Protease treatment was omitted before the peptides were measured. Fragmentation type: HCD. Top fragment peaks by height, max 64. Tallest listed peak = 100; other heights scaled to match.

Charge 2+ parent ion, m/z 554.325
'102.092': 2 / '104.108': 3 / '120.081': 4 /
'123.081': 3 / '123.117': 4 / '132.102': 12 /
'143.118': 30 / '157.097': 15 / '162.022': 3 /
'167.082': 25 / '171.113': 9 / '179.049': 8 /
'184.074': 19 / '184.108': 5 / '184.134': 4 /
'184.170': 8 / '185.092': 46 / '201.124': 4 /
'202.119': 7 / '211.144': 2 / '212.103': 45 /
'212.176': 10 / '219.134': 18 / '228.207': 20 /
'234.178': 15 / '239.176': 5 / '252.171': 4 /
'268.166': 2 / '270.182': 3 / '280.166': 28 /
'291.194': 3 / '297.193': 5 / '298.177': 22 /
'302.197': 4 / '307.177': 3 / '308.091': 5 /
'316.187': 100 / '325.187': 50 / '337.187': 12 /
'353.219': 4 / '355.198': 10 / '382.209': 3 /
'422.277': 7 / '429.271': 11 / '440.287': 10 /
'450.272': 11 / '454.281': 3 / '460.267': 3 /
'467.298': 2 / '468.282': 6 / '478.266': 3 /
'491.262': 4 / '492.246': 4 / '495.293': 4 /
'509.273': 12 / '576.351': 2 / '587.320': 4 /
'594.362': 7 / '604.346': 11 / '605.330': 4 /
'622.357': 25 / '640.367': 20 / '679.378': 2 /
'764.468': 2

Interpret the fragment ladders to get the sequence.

Given a precursor m/z of 554.325 and a charge of 2+, the neutral mass equals 1106.635 Da.

y series | from C-terminus | start H2O + H+ (19.018):
y1 132.102: +113.084 = L/I
y2 219.134: +87.032 = S
y3 316.187: +97.053 = P
y4 429.271: +113.084 = L/I
y6 640.367: +211.096 = a gap that fits N + P (order open)
Whole peptide (MH+) minus the last y ion: 467.28 = residues left unassigned

The b-ion series, read from the N-terminus, with a start of 1.007 (one proton):
b2 171.113: +170.106 = a gap that fits A + V, or G + L/I (order open)
b3 268.166: +97.053 = P
b4 355.198: +87.032 = S
b5 468.282: +113.084 = L/I
b7 679.378: +211.096 = a gap that fits N + P (order open)

These singly charged ions give only part of the sequence: <gap 170.106>PSL<gap 211.096>LPSL. L = Leu or Ile.

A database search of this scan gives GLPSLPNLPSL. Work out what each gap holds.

GL weighs 170.106, for the gap of 170.106.
PN weighs 211.096, for the gap of 211.096.
The whole peptide comes to 1106.634 Da, against 1106.635 measured.

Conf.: 99%
Peak identities: 132.10 y1, 143.12 a2, 171.11 b2, 201.12 y2-H2O, 219.13 y2, 268.17 b3, 298.18 y3-H2O, 316.19 y3, 325.19 LPN internal, 337.19 b4-H2O, 355.20 b4, 429.27 y4, 440.29 a5, 450.27 b5-H2O, 468.28 b5, 509.27 PSLPN internal, 622.36 y6-H2O, 640.37 y6, 679.38 b7